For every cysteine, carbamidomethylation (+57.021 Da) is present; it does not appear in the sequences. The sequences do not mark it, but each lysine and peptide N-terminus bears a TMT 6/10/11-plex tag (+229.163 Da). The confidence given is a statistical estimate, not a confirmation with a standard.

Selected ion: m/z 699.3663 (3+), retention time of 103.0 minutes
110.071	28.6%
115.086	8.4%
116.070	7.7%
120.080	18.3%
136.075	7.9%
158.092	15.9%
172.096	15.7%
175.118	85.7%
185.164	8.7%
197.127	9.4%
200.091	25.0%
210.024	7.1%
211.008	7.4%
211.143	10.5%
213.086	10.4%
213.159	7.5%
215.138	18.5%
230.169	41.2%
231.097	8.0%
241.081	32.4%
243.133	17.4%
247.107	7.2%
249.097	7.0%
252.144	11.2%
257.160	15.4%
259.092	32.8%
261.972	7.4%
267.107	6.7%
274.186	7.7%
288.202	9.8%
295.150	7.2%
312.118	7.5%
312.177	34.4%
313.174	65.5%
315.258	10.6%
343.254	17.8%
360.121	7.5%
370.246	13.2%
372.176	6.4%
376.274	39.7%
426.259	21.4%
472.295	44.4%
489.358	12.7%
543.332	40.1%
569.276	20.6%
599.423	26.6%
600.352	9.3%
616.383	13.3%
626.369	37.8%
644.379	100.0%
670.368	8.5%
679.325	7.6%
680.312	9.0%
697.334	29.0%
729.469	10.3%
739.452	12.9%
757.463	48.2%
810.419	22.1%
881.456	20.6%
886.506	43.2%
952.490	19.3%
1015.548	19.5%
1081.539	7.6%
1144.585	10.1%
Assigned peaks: [(175.12, "y1 +R"), (312.18, "y2 +H"), (569.28, "y4 +QE"), (697.33, "y5 +Q"), (810.42, "y6 +I"), (881.46, "y7 +A"), (952.49, "y8 +A"), (1081.54, "y9 +E"), (343.25, "b1 +L"), (472.30, "b2 +E"), (543.33, "b3 +A"), (644.38, "b4 +T"), (757.46, "b5 +L"), (886.51, "b6 +Q[+0.9840]"), (1015.55, "b7 +E"), (1144.59, "b8 +E"), (158.09, "y1-NH3"), (295.15, "y2-NH3"), (679.33, "y5-H2O"), (680.31, "y5-NH3"), (626.37, "b4-H2O"), (739.45, "b5-H2O"), (315.26, "a1"), (616.38, "a4"), (729.47, "a5"), (197.13, "int. TL-H2O"), (215.14, "int. TL"), (231.10, "int. Q[+0.9840]E-CO"), (241.08, "int. Q[+0.9840]E-H2O"), (243.13, "int. LQ[+0.9840]"), (249.10, "int. EH-H2O"), (259.09, "int. Q[+0.9840]E"), (267.11, "int. EH"), (372.18, "int. LQ[+0.9840]E"), (110.07, "imm(H)"), (230.17, "cleaved tag")]
Peptide call: LEATLQ[+0.9840]EEAAIQQEHR, probability 99%
Mass error: +1.1 ppm | Share of listed intensity explained: 69% | Backbone bonds with an ion: 14 of 15 | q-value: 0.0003 | Measured neutral mass: 2095.077 Da | Order not shown by the fragments: Q13-E14

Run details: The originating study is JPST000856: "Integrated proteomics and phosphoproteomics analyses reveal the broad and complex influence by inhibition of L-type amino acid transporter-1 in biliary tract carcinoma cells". Sample from Homo sapiens. The proteins were cleaved with trypsin. Spectra were acquired on Q Exactive.